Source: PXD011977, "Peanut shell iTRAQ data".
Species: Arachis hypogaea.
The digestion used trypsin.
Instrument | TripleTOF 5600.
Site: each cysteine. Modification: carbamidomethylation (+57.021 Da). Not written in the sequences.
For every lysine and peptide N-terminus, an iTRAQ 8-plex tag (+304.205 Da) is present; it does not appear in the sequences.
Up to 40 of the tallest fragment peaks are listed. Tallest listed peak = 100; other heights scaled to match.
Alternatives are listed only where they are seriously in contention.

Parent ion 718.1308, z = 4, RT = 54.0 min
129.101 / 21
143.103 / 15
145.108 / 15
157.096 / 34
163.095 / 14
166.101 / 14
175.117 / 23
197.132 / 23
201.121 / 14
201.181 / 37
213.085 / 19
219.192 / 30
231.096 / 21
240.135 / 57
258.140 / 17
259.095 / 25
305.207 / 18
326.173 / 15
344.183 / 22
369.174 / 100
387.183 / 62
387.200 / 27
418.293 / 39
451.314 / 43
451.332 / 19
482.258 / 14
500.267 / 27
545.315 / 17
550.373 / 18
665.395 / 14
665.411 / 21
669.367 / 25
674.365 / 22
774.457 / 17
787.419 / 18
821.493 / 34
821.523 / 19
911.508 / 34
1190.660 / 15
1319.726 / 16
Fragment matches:
y1+: 175.117
tag ion: 305.207
b1+: 418.293
b7-H2O++: 545.315
b9++: 669.367
b4+: 774.457
y6+: 787.419
b5+: 911.508
b8-H2O+: 1190.660
b9-H2O+: 1319.726
Ranking:
- IQVEHPVTEMISSVDLIEEQIR (90%)
Formula: C118[13C]7H209N32[15N]O41S
Theoretical neutral mass: 2868.5210 Da
Error: -9.4 ppm
Bonds covered: 6 of 21
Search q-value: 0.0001
Measured neutral mass: 2868.494 Da
Stretches of unproven order: Q2-E4, P6-E9, M10-L16, I17-I21